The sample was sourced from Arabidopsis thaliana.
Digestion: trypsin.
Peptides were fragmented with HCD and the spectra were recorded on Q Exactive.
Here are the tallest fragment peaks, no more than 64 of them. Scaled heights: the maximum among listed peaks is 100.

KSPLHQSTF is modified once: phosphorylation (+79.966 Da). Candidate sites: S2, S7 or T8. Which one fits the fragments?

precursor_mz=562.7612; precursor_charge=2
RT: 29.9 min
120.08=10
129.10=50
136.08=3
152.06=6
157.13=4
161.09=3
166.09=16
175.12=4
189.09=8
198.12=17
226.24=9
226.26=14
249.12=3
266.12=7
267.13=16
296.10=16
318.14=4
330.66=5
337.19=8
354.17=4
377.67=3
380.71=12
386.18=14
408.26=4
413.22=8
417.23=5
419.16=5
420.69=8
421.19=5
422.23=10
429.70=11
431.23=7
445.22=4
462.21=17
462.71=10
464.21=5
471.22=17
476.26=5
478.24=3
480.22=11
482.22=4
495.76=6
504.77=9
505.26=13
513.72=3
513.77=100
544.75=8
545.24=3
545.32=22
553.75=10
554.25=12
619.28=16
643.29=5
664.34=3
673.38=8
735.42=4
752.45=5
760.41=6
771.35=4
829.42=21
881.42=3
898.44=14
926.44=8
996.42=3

S2 is the modified position, so the peptide reads KS[+79.9663]PLHQSTF. Modification at S2 explains b2 at 296.10, y5 at 619.28 and y7 at 829.42; modification at S7 does not. Compatible with b2 at 296.10, y5 at 619.28 and y7 at 829.42: S2. Not compatible: T8.

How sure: secure
Fragment matches:
166.09,y1
267.13,y2
354.17,y3
482.22,y4
619.28,y5
829.42,y7
996.42,y8
296.10,b2
643.29,b5
771.35,b6
386.18,b6++
429.70,b7++
480.22,b8++
249.12,y2-H2O
464.21,y4-H2O
898.44,y8-H3PO4
198.12,b2-H3PO4
408.26,b4-H3PO4
545.32,b5-H3PO4
673.38,b6-H3PO4
337.19,b6-H3PO4++
377.67,b6-NH3++
760.41,b7-H3PO4
380.71,b7-H3PO4++
420.69,b7-H2O++
431.23,b8-H3PO4++
471.22,b8-H2O++
513.77,p-H3PO4++
553.75,p-H2O++
554.25,p-NH3++
161.09,internal-ST-CO
189.09,internal-ST
266.12,internal-HQ
476.26,internal-PLHQ
664.34,internal-PLHQST
120.08,immonium F